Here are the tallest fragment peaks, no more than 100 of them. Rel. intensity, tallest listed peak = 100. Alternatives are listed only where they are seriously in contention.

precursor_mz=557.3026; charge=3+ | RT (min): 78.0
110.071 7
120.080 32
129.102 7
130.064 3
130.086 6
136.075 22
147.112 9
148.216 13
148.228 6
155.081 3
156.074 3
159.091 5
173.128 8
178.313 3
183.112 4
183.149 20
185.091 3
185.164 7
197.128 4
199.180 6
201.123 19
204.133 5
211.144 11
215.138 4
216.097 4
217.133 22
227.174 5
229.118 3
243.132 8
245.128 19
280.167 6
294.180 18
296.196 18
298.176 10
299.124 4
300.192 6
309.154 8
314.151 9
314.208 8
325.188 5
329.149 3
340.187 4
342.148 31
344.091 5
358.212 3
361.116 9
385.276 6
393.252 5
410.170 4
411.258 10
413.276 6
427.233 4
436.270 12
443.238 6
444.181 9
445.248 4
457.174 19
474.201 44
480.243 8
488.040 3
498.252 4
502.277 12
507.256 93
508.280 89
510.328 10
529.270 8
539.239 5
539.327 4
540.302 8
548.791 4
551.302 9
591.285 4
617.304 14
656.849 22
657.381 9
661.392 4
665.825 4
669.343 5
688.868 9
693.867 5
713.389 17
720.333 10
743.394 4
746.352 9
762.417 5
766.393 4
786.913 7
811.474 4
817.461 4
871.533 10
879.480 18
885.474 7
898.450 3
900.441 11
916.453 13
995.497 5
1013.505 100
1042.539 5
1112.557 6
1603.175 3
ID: FPLSLVPGLEHGEFK
Posterior probability: 75%
Other candidates: none close
Peaks accounted for: 147.112 -> y1 | 294.180 -> y2 | 480.243 -> y4 | 617.304 -> y5 | 309.154 -> y5²⁺ | 746.352 -> y6 | 916.453 -> y8 | 1013.505 -> y9 | 507.256 -> y9²⁺ | 1112.557 -> y10 | 656.849 -> y12²⁺ | 713.389 -> y13²⁺ | 508.280 -> y14³⁺ | 245.128 -> b2 | 358.212 -> b3 | 445.248 -> b4 | 811.474 -> b8 | 688.868 -> b13²⁺ | 129.102 -> y1-H2O | 130.086 -> y1-NH3 | 898.450 -> y8-H2O | 995.497 -> y9-H2O | 498.252 -> y9-H2O²⁺ | 427.233 -> b4-H2O | 217.133 -> a2 | 551.302 -> precursor-H2O³⁺ | 280.167 -> int. PLS-H2O | 296.196 -> int. LSL-H2O | 298.176 -> int. PLS | 300.192 -> int. SLV | 314.208 -> int. LSL | 411.258 -> int. PLSL | 413.276 -> int. LSLV | 510.328 -> int. PLSLV | 591.285 -> int. PGLEHG | 110.071 -> imm(H) | 120.080 -> imm(F)

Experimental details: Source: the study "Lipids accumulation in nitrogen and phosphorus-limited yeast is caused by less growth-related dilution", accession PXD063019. Organisms in this study: Yarrowia lipolytica and Rhodotorula toruloides. Sample conditions: strain: IFO0880; material: cells; method: label-free data-dependent acquisition, Orbitrap Fusion Lumos. Protein digestion was performed with trypsin. Fragmentation method: HCD.